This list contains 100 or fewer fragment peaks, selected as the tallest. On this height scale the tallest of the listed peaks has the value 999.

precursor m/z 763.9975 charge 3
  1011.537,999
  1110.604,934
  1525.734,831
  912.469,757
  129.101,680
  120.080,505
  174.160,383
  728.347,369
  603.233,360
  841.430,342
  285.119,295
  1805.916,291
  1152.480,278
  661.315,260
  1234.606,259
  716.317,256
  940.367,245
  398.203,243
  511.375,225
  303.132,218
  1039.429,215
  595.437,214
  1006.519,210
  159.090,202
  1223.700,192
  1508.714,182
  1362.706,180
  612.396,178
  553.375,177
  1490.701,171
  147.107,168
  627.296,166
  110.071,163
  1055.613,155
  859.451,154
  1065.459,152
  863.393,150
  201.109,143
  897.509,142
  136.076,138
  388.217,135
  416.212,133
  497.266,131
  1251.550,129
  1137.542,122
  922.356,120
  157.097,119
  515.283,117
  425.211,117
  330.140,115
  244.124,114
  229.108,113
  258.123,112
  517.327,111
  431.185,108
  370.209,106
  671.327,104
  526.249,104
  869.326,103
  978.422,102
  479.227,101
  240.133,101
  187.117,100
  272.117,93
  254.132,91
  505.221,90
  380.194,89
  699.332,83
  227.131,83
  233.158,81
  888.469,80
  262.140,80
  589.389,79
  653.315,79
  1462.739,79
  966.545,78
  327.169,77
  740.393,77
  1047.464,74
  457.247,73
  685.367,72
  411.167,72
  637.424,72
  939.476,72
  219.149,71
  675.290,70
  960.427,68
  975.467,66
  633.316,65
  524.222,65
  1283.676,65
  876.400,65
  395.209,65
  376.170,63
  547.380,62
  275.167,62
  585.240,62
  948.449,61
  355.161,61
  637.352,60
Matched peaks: a2 129.101 | immonium F 120.080 | y6 603.233 | y11 1152.480 | y7 716.317 | b9 940.367 | b10 1039.429 | immonium H 110.071 | y10 1065.459 | y8 863.393 | immonium Y 136.076 | y12 1251.550 | b9-H2O 922.356 | b2 157.097 | y3 330.140 | y4 431.185 | b8 869.326 | y9 978.422 | b3-CH4SO 240.133 | b5 524.222
Sequence: GVM[+15.9949]GYTEDAVVSSDFLGDTHSS, very high
Modified residues: oxidation on M3
Formula: C96H144N24O39S
Monoisotopic mass: 2288.9743 Da
Precursor mass error: -1.6 ppm
Share of listed intensity explained: 23%
Cleavages seen: 13 of 21
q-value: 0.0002

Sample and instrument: Enzymatic digestion was performed using trypsin.